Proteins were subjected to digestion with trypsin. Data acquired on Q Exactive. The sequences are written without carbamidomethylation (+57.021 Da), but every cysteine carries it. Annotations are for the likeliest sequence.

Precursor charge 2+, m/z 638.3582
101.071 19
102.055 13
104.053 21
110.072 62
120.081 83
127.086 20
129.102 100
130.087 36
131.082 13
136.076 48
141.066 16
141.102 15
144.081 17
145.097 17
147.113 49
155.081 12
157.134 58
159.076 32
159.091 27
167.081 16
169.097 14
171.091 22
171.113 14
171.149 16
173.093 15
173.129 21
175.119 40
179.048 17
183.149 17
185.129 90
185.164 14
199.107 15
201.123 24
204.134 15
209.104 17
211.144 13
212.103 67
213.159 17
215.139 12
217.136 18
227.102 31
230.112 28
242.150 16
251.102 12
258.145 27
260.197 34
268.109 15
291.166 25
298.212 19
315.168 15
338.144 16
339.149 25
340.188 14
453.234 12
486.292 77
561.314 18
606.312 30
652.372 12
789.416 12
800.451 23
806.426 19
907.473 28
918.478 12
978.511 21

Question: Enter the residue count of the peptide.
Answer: It contains 13 residues.

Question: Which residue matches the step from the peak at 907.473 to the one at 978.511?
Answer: Taking the difference yields 71.038, in agreement with alanine (A), residue mass 71.037.

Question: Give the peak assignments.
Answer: 147.113 -> y1 +K | 291.166 -> y3 +GS | 606.312 -> y6 +SLD | 806.426 -> y8 +SL | 907.473 -> y9 +T | 978.511 -> y10 +A | 185.129 -> b2 +IA | 298.212 -> b3 +L | 129.102 -> y1-H2O | 130.087 -> y1-NH3 | 157.134 -> a2

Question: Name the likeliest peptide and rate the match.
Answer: IALATSLSLDGSK (99%)

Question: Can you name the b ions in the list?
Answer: b2 and b3.

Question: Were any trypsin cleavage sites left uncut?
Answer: No missed cleavages.

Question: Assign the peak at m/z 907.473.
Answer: The signal at m/z 907.473 corresponds to y9, namely the last 9 residues (TSLSLDGSK), charge 1+.